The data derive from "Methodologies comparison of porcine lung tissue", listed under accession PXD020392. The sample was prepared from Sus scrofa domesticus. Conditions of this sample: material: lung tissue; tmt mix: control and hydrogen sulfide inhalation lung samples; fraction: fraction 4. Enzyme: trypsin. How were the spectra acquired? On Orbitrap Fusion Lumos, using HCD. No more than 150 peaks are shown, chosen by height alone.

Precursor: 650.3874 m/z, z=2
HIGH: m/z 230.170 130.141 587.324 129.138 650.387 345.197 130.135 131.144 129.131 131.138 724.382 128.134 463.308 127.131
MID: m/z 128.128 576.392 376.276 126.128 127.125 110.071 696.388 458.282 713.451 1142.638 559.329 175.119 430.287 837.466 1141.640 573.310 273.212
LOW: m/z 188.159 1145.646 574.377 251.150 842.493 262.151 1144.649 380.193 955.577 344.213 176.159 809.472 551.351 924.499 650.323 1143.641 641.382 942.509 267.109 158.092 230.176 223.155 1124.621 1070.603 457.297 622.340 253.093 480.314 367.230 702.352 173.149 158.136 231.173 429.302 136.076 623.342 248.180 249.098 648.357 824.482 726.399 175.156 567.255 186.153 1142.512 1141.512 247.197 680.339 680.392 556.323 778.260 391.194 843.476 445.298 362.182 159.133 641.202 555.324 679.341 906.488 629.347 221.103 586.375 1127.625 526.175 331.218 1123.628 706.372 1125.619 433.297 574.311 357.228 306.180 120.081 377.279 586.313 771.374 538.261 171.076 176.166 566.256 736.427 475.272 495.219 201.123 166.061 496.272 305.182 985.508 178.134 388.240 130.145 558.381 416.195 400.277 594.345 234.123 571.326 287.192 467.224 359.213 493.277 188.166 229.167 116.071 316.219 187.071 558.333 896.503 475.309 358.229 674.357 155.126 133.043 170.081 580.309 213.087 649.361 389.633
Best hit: (+229.16)-DLEHLSK(+229.16)
Certainty: 0.90
Other candidates: (+229.16)-DIEHLSK(+229.16) (0.10)
These differ only by I and L, which have the same mass.
Modified residues: a TMT 6/10/11-plex tag on the N-terminus and a TMT 6/10/11-plex tag on K7
Calculated monoisotopic mass: 1298.7600 Da
Measured neutral mass: 1298.760 Da
Order not shown by the fragments: none
Peak labels (best match): 110.071 (immonium H); 126.128 (reporter ion); 127.125 (reporter ion); 127.131 (reporter ion); 128.128 (reporter ion); 128.134 (reporter ion); 129.131 (reporter ion); 129.138 (reporter ion); 130.135 (reporter ion); 130.141 (reporter ion); 130.145 (reporter ion); 131.138 (reporter ion); 131.144 (reporter ion); 201.123 (LS internal); 223.155 (HL-CO internal); 230.170 (cleaved tag); 231.173 (cleaved tag isotope); 249.098 (EH-H2O internal); 251.150 (HL internal); 267.109 (EH internal); 345.197 (b1); 357.228 (y4++); 362.182 (LEH-H2O internal); 376.276 (y1); 377.279 (y1 isotope); 380.193 (LEH internal); 430.287 (a2); 445.298 (y2-H2O); 458.282 (b2); 463.308 (y2); 467.224 (EHLS internal); 493.277 (LEHL internal); 558.381 (y3-H2O); 559.329 (a3); 576.392 (y3); 587.324 (b3); 641.382 (precursor-H2O++); 650.387 (precursor++); 696.388 (a4); 706.372 (b4-H2O); 713.451 (y4); 724.382 (b4); 809.472 (a5); 824.482 (y5-H2O); 837.466 (b5); 842.493 (y5); 896.503 (a6); 906.488 (b6-H2O); 924.499 (b6); 955.577 (y6)